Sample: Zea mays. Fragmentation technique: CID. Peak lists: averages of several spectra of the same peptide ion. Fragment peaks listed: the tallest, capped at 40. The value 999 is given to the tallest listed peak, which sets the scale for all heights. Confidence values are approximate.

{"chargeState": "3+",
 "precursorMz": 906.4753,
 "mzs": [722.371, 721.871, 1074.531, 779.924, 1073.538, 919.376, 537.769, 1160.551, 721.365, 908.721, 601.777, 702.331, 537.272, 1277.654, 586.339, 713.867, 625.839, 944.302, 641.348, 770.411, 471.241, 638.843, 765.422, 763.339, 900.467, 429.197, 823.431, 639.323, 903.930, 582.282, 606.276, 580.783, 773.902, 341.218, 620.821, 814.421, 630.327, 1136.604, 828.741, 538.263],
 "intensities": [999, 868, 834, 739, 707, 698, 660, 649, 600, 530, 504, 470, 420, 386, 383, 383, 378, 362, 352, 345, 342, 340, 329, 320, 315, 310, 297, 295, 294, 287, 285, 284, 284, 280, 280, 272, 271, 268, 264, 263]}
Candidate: SSTGLPPHLVVGMPALSPTMNQGNIAK
Reliability: 0.60
Competing matches: other (0.40)
Explained peaks:
ion	m/z
y10++	537.272
y11++	580.783
b13++	638.843
b15-H2O++	713.867
y14++	721.365
y14++ isotope	721.871
y14++ 2nd isotope	722.371
b16-H2O++	770.411
prec-H2O+++	900.467
y10	1073.538
y10 isotope	1074.531
y22++	1136.604
y11	1160.551
b26-NH3++	1277.654